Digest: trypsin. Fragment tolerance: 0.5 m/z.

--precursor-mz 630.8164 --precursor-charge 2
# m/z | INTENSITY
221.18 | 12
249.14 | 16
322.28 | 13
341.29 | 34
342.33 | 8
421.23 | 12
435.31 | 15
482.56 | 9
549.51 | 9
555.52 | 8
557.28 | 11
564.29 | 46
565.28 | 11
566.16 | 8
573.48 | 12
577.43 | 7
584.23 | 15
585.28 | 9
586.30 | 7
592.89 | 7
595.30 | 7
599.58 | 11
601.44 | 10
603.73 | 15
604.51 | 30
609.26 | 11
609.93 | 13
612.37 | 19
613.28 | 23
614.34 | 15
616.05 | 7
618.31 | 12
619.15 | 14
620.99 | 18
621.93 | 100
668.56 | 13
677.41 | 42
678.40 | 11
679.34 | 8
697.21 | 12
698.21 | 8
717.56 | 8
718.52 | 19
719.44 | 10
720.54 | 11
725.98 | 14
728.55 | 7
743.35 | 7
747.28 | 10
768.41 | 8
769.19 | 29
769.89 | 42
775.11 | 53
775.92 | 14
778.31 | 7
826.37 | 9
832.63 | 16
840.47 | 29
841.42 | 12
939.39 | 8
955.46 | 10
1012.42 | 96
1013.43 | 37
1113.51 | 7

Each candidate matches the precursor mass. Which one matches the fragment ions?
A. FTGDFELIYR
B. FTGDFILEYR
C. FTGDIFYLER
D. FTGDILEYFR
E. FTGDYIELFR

Best fit: E
Matches (b and y ions) = 9 for A, 7 for B, 7 for C, 11 for D and 15 for E.

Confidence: 0.99
Assignments:
y2: 322.28
y3: 435.31
y4: 564.29
y5: 677.41
y6: 840.47
y7: 955.46
y8: 1012.42
y9: 1113.51
y9^2: 557.28
b2: 249.14
b4: 421.23
b5: 584.23
b6: 697.21
b7: 826.37
b8: 939.39
a2: 221.18
parent-H2O^2: 621.93
y4 M+1: 565.28
y5 M+1: 678.40
y6 M+1: 841.42
y8 M+1: 1013.43